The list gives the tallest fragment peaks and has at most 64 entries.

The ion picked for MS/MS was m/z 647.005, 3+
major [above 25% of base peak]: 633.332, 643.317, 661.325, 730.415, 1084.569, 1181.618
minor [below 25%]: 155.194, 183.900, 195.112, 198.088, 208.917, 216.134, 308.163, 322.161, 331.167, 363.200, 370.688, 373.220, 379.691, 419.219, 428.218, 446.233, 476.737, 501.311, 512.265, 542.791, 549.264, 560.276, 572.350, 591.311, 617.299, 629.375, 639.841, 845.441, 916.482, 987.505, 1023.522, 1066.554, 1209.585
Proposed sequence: RTSTNTPPPAADTGAPTRK
Estimated confidence: 0.99
Lower-ranked matches: nothing close
Formula: C80H135N27O29
Monoisotopic mass: 1937.9919 Da
Matched intensity: 94%
Bond coverage: 12 of 18
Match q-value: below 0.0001
Protein match: Maintenance of telomere capping protein 1 (SMACR_00555, A0A8S9A306)
Residues: 148-166
Taxon: Sordaria macrospora
Order not fixed by the main ion series: R1-T4, P16-K19
Peak annotations:
195.112 PP internal
322.161 b6-H2O++
331.167 b6++
363.200 PPPA internal
370.688 b7-H2O++
379.691 b7++
419.219 b8-H2O++
428.218 b8++
446.233 b4
476.737 b9++
501.311 y4
512.265 b10++
542.791 y11++
549.264 PPPAAD internal
560.276 b5
572.350 y5
591.311 y12++
629.375 y6
633.332 a6
639.841 y13++
643.317 b6-H2O
661.325 b6
730.415 y7
845.441 y8
916.482 y9
987.505 y10
1023.522 b10
1066.554 y11-H2O
1084.569 y11
1181.618 y12
1209.585 b12

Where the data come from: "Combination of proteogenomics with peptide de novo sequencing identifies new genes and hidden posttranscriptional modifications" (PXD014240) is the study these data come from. Sample from Sordaria macrospora. Experimental condition: strain: R19027 (wild type); genotype: wild type; genome: PRJNA391581; material: mycelium; time: 7 days; medium: BMM liquid medium; method: trypsin digestion, pH 8. The protein sample was treated with trypsin for digestion.